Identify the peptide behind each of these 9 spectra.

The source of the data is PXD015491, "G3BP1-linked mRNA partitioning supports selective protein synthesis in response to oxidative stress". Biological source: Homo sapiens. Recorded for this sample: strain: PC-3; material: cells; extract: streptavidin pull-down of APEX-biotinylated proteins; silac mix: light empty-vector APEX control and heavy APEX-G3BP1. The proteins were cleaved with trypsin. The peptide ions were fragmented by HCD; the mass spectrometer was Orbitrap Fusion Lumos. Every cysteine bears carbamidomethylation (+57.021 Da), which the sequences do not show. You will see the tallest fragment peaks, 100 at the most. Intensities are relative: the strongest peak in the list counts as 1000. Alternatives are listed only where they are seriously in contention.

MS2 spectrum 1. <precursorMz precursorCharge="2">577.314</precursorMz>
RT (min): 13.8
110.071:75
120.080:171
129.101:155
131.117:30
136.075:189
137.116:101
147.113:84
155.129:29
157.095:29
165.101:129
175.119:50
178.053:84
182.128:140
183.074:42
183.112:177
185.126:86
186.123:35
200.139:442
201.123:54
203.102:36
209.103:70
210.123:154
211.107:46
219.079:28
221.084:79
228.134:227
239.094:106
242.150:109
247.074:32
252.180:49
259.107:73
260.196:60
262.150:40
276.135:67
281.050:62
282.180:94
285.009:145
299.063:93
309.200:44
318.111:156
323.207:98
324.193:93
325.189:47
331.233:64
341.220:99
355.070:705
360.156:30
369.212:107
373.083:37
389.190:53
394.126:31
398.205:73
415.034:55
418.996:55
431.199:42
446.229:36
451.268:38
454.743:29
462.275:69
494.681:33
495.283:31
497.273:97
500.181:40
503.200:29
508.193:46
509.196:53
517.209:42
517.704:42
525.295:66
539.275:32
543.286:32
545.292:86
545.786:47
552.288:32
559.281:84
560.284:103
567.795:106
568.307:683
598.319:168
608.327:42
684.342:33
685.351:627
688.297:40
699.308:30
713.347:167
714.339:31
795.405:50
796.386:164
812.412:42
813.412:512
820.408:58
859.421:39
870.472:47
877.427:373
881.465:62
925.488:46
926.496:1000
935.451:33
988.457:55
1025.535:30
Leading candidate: QVLQSTQSPR(+10)
ID confidence: secure
Identified fragments:
185.126 → y1
200.139 → a2
210.123 → b2-H2O
211.107 → b2-NH3
228.134 → b2
242.150 → internal LQ
282.180 → y2
323.207 → b3-H2O
324.193 → b3-NH3
341.220 → b3
369.212 → y3
398.205 → y7-H2O 2+
451.268 → b4-H2O
454.743 → y8-H2O 2+
497.273 → y4
539.275 → b5-NH3
568.307 → precursor-H2O 2+
598.319 → y5
685.351 → y6
795.405 → y7-H2O
796.386 → y7-NH3
813.412 → y7
926.496 → y8

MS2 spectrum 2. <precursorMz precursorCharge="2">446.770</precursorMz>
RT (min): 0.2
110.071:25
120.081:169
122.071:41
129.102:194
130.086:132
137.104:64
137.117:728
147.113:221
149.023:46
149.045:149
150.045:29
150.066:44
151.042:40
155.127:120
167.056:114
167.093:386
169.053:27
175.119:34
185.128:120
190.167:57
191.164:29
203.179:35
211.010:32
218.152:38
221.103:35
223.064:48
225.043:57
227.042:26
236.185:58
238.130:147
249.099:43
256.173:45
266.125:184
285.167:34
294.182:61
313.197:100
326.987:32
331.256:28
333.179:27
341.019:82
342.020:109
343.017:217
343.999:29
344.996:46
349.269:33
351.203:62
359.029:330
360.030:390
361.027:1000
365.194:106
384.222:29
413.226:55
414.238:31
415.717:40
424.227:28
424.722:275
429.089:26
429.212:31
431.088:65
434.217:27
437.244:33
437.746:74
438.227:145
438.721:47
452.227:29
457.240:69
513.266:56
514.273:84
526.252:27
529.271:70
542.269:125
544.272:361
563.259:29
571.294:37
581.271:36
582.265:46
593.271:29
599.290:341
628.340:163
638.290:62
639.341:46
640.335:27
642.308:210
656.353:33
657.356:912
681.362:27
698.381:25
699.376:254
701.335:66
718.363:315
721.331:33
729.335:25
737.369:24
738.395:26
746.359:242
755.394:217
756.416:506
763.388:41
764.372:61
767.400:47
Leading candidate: K(+8)VISSANR(+10)
ID confidence: secure
Identified fragments:
185.128 → y1
236.185 → b2
331.256 → b3-H2O
349.269 → b3
457.240 → y4
544.272 → y5
639.341 → y6-H2O
640.335 → y6-NH3
657.356 → y6

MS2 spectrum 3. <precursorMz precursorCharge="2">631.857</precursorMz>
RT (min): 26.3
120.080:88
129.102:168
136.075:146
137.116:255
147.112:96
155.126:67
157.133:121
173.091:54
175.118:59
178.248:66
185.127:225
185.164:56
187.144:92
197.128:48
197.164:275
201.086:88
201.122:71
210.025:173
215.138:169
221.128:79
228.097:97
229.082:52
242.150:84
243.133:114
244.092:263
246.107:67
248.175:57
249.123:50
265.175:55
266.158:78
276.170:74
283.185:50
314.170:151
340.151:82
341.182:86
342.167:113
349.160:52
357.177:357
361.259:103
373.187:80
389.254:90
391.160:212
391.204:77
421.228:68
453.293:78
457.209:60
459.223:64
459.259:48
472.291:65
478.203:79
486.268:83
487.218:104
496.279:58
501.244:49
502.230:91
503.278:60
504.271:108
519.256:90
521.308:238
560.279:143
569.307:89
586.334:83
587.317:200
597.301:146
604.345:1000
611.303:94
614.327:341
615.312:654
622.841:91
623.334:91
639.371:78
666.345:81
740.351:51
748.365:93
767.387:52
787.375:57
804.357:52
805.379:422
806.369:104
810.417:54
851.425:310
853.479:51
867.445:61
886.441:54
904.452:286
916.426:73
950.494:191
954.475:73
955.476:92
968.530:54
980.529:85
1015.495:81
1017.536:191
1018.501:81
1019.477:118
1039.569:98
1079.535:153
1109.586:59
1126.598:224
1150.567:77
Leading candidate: K(+8)SADTLWGIQK(+8)
ID confidence: probable
Identified fragments:
137.116 → y1-H2O
155.126 → y1
265.175 → y2-H2O
266.158 → y2-NH3
283.185 → y2
453.293 → y4
639.371 → y5
810.417 → b7
867.445 → b8
968.530 → y8
980.529 → b9
1039.569 → y9
1126.598 → y10

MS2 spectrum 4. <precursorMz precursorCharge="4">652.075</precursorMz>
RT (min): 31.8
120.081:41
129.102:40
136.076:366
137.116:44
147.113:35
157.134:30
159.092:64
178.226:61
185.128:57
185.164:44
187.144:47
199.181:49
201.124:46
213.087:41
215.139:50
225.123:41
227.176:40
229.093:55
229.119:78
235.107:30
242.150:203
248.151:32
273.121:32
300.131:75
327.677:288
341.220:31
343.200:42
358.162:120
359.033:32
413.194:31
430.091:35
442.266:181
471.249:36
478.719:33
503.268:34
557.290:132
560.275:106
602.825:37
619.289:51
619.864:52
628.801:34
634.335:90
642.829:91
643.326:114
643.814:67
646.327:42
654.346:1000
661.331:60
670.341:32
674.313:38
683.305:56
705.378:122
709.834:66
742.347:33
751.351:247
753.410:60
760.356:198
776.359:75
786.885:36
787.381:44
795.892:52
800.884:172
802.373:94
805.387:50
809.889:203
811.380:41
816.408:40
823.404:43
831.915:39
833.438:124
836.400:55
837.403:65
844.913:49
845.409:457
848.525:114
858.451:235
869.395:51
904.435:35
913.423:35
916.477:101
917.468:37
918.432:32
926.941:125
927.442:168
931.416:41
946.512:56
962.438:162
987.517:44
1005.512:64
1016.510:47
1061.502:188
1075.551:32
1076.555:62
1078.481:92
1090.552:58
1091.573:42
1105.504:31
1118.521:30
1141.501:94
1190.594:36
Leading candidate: K(+8)THIQDNHDGTYTVAYVPDVTGR(+10)
ID confidence: secure
Identified fragments:
136.076 → Imm-Y
185.128 → y1
201.124 → internal TV
213.087 → internal PD
225.123 → y2-NH3
235.107 → internal AY
242.150 → y2
327.677 → y6 2+
343.200 → y3
442.266 → y4
557.290 → y5
619.289 → b11-H2O 2+
654.346 → y6
709.834 → b12 2+
751.351 → b13-H2O 2+
753.410 → y7
760.356 → b13 2+
800.884 → b14-H2O 2+
809.889 → b14 2+
836.400 → b15-H2O 2+
845.409 → b15 2+
916.477 → y8
918.432 → b16-NH3 2+
926.941 → b16 2+
927.442 → b16 2+ 13C
987.517 → y9

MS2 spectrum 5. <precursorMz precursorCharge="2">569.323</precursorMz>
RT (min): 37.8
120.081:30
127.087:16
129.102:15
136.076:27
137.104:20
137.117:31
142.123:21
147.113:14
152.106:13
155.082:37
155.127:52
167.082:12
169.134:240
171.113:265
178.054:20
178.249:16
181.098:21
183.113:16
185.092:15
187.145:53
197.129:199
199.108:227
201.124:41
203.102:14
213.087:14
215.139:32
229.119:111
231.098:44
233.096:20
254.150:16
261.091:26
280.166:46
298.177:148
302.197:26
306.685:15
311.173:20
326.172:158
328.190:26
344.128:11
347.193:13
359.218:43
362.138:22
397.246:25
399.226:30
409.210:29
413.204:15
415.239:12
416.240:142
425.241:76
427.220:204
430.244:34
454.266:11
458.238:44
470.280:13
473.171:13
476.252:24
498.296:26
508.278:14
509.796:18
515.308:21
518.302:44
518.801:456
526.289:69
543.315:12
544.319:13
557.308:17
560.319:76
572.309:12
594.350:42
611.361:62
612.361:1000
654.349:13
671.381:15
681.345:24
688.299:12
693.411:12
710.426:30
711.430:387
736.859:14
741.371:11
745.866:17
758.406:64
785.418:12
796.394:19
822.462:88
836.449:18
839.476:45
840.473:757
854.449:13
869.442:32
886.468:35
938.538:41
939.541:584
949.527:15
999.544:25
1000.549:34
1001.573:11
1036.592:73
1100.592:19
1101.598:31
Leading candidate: TPVEVPVGGFK(+8)
ID confidence: secure
Identified fragments:
120.081 → Imm-F
137.117 → y1-H2O
155.127 → y1
169.134 → internal PV-CO
171.113 → a2
181.098 → b2-H2O
197.129 → internal PV
199.108 → b2
201.124 → internal VE-CO
229.119 → internal VE
254.150 → internal PVG
280.166 → b3-H2O
298.177 → b3
302.197 → y2
306.685 → y6 2+
311.173 → internal PVGG
326.172 → internal PVE
328.190 → internal VEV
359.218 → y3
399.226 → a4
409.210 → b4-H2O
416.240 → y4
425.241 → internal PVEV
427.220 → b4
458.238 → internal PVGGF
470.280 → y9 2+
498.296 → a5
508.278 → b5-H2O
509.796 → y10-H2O 2+
515.308 → y5
518.801 → y10 2+
526.289 → b5
560.319 → precursor-H2O 2+
612.361 → y6
711.430 → y7
822.462 → y8-H2O
836.449 → b9
840.473 → y8
939.541 → y9
1036.592 → y10

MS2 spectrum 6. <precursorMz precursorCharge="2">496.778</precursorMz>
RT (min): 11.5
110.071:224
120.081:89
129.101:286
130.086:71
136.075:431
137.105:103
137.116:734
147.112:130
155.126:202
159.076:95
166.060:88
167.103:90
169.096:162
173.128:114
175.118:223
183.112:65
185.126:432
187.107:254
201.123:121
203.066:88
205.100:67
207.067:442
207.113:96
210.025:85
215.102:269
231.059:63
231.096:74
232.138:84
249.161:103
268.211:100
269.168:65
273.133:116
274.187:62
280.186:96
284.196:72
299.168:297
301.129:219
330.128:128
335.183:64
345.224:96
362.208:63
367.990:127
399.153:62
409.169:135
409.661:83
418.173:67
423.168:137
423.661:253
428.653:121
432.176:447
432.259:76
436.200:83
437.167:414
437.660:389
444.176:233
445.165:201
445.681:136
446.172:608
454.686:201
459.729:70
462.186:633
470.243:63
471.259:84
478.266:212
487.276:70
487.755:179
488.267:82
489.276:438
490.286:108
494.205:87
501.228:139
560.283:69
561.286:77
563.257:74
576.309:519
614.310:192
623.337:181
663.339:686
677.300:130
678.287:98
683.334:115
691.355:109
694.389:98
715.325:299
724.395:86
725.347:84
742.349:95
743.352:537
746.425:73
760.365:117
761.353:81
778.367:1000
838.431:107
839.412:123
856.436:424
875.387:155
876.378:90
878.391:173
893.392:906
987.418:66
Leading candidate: K(+8)LELSDNR(+10)
ID confidence: probable
Identified fragments:
185.126 → y1
299.168 → y2
488.267 → precursor-NH3 2+
501.228 → y4
614.310 → y5
694.389 → b6
725.347 → y6-H2O
743.352 → y6
838.431 → y7-H2O
839.412 → y7-NH3
856.436 → y7

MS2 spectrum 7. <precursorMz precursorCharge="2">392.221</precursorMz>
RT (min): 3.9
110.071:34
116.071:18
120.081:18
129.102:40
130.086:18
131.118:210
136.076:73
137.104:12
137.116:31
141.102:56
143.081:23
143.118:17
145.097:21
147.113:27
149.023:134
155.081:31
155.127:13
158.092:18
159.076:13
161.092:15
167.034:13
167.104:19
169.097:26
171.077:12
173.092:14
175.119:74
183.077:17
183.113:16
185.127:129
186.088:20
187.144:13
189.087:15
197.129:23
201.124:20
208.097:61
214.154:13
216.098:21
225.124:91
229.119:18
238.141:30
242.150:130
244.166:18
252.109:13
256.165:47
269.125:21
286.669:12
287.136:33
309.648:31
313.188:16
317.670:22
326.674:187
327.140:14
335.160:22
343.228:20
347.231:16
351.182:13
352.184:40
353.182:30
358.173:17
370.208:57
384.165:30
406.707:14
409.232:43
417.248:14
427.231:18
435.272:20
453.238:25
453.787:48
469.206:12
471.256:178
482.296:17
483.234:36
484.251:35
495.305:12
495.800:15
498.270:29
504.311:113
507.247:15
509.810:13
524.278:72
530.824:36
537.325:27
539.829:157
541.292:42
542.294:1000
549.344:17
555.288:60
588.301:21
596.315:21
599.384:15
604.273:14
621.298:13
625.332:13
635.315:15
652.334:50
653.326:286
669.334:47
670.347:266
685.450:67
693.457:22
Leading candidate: LQATNAR(+10)
ID confidence: secure
Identified fragments:
145.097 → internal AT-CO
155.081 → internal AT-H2O
158.092 → internal NA-CO
173.092 → internal AT
185.127 → y1
186.088 → internal NA
214.154 → a2
216.098 → internal TN
225.124 → b2-NH3
242.150 → b2
256.165 → y2
269.125 → internal ATN-H2O
287.136 → internal ATN
313.188 → b3
326.674 → y6-H2O 2+
353.182 → y3-NH3
358.173 → internal ATNA
370.208 → y3
471.256 → y4
524.278 → y5-H2O
542.294 → y5
653.326 → y6-NH3
670.347 → y6

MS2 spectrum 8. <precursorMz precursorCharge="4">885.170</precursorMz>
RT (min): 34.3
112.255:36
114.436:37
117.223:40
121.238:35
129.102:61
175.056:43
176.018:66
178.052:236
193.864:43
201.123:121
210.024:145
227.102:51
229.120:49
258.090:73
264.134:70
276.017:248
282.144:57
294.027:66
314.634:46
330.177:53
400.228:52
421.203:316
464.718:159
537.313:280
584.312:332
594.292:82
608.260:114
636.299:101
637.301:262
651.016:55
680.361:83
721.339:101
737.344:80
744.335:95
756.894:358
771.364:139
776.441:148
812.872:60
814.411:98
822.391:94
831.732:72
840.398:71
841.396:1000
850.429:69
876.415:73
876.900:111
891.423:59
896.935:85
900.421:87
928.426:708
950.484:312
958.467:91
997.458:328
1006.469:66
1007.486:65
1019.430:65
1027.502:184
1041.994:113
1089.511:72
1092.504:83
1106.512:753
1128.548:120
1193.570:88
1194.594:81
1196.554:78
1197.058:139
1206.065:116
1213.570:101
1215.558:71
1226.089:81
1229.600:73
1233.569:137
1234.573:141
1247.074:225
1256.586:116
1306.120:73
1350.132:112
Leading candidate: YR(+10)PENTPEPVSTSVSHYGAEPTTVSPCPSSSAK(+8)
ID confidence: probable
Identified fragments:
201.123 → internal TV
227.102 → internal PE
258.090 → internal PC
330.177 → b2
400.228 → y4
421.203 → y8 2+
464.718 → y9 2+
584.312 → y6
744.335 → y7
771.364 → b6
841.396 → y8
928.426 → y9
997.458 → b8
1006.469 → b18 2+
1027.502 → y10
1041.994 → b19 2+
1106.512 → b20 2+
1128.548 → y11
1193.570 → b10
1196.554 → b22-H2O 2+
1197.058 → b22-NH3 2+
1213.570 → y24-H2O 2+
1229.600 → y12
1247.074 → b23-H2O 2+

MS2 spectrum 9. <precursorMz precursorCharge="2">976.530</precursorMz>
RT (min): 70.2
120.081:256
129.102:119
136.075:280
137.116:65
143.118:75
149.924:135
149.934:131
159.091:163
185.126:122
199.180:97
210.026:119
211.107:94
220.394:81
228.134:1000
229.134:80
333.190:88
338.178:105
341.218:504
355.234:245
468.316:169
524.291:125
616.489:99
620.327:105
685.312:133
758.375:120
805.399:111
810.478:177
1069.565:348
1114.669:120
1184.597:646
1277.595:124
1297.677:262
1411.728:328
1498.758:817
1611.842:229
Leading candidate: LNIISNLDCVNEVIGIR(+10)
ID confidence: secure
Identified fragments:
185.126 → y1
211.107 → b2-NH3
228.134 → b2
341.218 → b3
355.234 → y3
468.316 → y4
810.478 → y7
1069.565 → y9
1184.597 → y10
1297.677 → y11
1411.728 → y12
1498.758 → y13
1611.842 → y14